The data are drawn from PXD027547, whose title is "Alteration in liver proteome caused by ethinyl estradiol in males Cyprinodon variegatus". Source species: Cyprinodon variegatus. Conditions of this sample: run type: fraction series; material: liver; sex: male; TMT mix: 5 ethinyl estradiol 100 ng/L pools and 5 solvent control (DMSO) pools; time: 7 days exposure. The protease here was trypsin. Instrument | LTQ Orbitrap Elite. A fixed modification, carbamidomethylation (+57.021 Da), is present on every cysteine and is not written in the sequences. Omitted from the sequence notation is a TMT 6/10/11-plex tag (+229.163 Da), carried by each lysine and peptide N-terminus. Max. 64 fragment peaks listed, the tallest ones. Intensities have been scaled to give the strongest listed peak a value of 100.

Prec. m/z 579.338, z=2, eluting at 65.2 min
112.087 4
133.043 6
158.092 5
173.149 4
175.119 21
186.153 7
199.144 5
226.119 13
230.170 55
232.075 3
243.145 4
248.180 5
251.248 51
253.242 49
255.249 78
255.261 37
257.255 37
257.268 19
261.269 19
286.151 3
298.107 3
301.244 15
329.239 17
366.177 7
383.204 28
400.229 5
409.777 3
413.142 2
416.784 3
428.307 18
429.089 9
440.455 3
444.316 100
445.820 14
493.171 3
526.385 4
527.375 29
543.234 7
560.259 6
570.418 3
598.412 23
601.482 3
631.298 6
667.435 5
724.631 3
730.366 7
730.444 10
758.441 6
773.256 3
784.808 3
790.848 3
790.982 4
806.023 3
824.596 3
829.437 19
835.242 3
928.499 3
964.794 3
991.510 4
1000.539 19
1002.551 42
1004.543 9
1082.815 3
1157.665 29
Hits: {"VVVACPQR": 0.99}
Mods: only the fixed ones | Chemical formula: C47[13C]4H89N14[15N]O13S | Monoisotopic mass: 1156.6590 Da | Matched intensity: 35% | Cleavages seen: 6 of 7
Matched peaks:
immonium R-NH3	112.09
immonium C(cam)	133.04
y1-NH3	158.09
y1	175.12
whole tag	230.17
y2-NH3	286.15
a1	301.24
b1	329.24
y3-NH3	383.20
y3	400.23
b2	428.31
b3	527.38
y4-NH3	543.23
y4	560.26
a4	570.42
b4	598.41
y5	631.30
y6	730.37
a5	730.44
b5	758.44
y7	829.44
parent	1157.67